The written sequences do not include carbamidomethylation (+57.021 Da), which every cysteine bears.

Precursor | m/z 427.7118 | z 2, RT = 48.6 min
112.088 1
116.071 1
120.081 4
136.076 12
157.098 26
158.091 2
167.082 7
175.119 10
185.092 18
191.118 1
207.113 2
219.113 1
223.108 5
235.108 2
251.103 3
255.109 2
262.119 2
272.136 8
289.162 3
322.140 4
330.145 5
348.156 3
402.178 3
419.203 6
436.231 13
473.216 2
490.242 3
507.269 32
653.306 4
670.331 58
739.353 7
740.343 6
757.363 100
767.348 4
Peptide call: PSYAFNR (confidence 0.99)
Calculated monoisotopic mass: 853.4083 Da; Mass error: +0.9 ppm; Intensity explained: 97%; Bonds covered: 6 of 6; Measured neutral mass: 853.409 Da
Peak assignments:
  757.363 y(6)
  670.331 y(5)
  507.269 y(4)
  157.098 a(2)
  185.092 b(2)
  436.231 y(3)
  136.076 immonium Y
  175.119 y(1)
  272.136 y(2)-17
  739.353 y(6)-18
  167.082 b(2)-18
  419.203 precursor-17(2+)
  740.343 y(6)-17
  223.108 int(SY-28)
  330.145 b(3)-18
  653.306 y(5)-17
  322.140 int(SYA)
  120.081 immonium F
  490.242 y(4)-17
  348.156 b(3)
  251.103 int(SY)
  289.162 y(2)
  158.091 y(1)-17
  235.108 int(YA)
  262.119 int(FN)
  207.113 int(YA-28)
  191.118 int(AF-28)
  219.113 int(AF)
  112.088 immonium R-17

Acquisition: Origin (species): Homo sapiens. Fragmentation: HCD.